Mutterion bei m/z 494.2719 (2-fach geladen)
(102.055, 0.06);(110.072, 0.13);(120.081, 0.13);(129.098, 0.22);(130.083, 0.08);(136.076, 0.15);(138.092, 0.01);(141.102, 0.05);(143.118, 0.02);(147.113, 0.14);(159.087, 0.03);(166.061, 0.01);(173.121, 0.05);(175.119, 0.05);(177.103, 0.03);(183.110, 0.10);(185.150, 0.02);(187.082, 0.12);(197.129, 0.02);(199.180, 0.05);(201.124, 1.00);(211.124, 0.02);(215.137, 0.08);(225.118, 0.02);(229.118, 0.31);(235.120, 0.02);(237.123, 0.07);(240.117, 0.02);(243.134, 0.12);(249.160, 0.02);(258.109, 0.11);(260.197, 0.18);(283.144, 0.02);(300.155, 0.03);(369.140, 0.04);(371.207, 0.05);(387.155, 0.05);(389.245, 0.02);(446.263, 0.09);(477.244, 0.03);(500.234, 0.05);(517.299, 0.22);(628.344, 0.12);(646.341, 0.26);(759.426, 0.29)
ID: DLLEAGELK
Confidence: 0.99
Mods: none; Molecular formula: C43H74N10O16; Precursor mass error: +0.8 ppm; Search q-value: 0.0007; Order taken from the database: D1-L2, G6-E7
Ion assignments: 147.11 y1 +K, 260.20 y2 +L, 446.26 y4 +GE, 517.30 y5 +A, 646.34 y6 +E, 759.43 y7 +L, 229.12 b2 +DL, 371.21 y7-18^2, 201.12 a2, 243.13 int. LE, 258.11 int. EAG, 300.16 int. GEL, 102.06 Imm-E

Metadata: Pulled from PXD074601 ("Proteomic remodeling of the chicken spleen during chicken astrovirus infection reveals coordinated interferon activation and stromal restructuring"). The sample was prepared from Gallus gallus. Recorded for this sample: strain: specific-pathogen-free White Leghorn; material: spleen; time: 4 days post-infection. Proteins were subjected to digestion with trypsin. Note that the instrument was Q Exactive.